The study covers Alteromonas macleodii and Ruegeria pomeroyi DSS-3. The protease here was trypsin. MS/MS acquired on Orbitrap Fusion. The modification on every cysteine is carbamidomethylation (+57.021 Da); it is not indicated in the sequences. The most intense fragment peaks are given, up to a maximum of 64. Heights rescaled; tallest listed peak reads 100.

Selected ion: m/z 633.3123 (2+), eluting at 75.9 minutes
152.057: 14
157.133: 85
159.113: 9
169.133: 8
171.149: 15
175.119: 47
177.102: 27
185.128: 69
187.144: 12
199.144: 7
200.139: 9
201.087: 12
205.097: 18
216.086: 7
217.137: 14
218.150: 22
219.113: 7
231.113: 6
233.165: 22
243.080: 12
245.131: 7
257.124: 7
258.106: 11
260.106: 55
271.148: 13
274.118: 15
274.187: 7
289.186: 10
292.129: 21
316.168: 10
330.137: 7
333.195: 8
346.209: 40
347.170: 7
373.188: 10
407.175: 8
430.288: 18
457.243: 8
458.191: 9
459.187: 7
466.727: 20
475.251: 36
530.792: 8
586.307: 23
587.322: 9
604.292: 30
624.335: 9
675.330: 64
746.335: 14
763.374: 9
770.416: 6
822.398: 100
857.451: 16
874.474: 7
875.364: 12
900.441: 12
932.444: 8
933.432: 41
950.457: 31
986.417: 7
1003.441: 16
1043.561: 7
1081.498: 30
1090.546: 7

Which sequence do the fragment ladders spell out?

The neutral mass of the precursor (m/z 633.3123, 2+) is 1264.610 Da.

y series, read from the C-terminus, starting from water plus a proton (19.018):
y2 218.150: +199.132 = possibly A + K
y3 289.186: +71.036 = A
y4 346.209: +57.023 = G
y5 475.251: +129.042 = E
y6 604.292: +129.041 = E
y7 675.330: +71.038 = A
y8 822.398: +147.068 = F
y9 950.457: +128.059 = Q
y10 1081.498: +131.041 = M
Interval from the last y ion to the full peptide (MH+): 184.12 = possibly A + L/I

Start at 1.007 (a proton) and follow the b series from the N-terminus:
b2 185.128: +184.121 = possibly A + L/I
b3 316.168: +131.040 = M

Reading, N- to C-terminus: {184.121}MQFAEEGA{199.132} (unresolved stretches are given as masses).

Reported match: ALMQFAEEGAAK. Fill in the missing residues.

184.121: AL, 184.121 by calculation
199.132: AK, 199.132 by calculation
The whole peptide comes to 1264.612 Da, against 1264.610 measured.

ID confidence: confident
Interpreted peaks: {"157.13": "a2", "185.13": "b2", "200.14": "y2-H2O", "201.09": "internal AE", "217.14": "internal LM-CO", "218.15": "y2", "219.11": "internal FA", "245.13": "internal LM", "258.11": "internal EGA", "260.11": "internal MQ", "289.19": "y3", "316.17": "b3", "346.21": "y4", "347.17": "internal QFA", "373.19": "internal LMQ", "407.18": "internal MQF", "457.24": "y5-H2O", "466.73": "y9-H2O 2+", "475.25": "y5", "604.29": "y6", "675.33": "y7", "822.40": "y8", "932.44": "y9-H2O", "933.43": "y9-NH3", "950.46": "y9", "1081.50": "y10"}
Another precursor seems to contribute: GFSVSELDVRR, 2+, precursor 632.84. Ions: y1 175.12, b2 205.10, b3 292.13, y3 430.29, y7 874.47, b10 1090.55